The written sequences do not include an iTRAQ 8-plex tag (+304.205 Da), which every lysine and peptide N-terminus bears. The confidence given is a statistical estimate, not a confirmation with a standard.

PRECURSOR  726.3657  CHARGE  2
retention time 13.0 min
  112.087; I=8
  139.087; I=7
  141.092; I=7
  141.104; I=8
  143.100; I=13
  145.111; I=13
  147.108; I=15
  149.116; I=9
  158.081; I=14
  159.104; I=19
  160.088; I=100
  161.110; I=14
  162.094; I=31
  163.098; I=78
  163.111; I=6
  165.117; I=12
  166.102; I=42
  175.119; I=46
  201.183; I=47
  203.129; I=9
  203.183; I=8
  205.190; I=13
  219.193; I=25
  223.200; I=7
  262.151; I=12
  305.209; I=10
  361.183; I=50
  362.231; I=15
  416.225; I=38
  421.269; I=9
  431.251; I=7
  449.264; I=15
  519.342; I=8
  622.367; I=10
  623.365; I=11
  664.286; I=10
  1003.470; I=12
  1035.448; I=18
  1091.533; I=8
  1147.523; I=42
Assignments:
175.119: y1 +R
361.183: y3 +GE
664.286: y6 +STD
1003.470: y9 +PLE
362.231: b1 +G
449.264: b2 +S
1091.533: b8
431.251: b2-H2O
421.269: a2
112.087: imm. R-NH3
305.209: cleaved tag
Candidates:
- GSPLESTDGER	0.99
Chemical formula: C52[13C]7H98N17[15N]O24; Monoisotopic mass: 1450.7207 Da; Precursor mass error: -2.6 ppm; Bond coverage: 5 of 10

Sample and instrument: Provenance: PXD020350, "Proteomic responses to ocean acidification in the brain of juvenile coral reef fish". Sample from Acanthochromis polyacanthus. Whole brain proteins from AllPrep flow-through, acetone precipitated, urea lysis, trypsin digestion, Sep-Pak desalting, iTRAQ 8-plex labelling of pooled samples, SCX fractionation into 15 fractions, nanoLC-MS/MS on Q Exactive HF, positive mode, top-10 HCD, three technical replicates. The sample: material: whole brain; time: juvenile, 5 weeks old; extract: protein, tryptic peptides, SCX fractionated; mixed channels: control and elevated CO2 (short-term, long-term, inter-generational) for sensitive and tolerant parental phenotypes. Protease used: trypsin. Spectra from Q Exactive HF.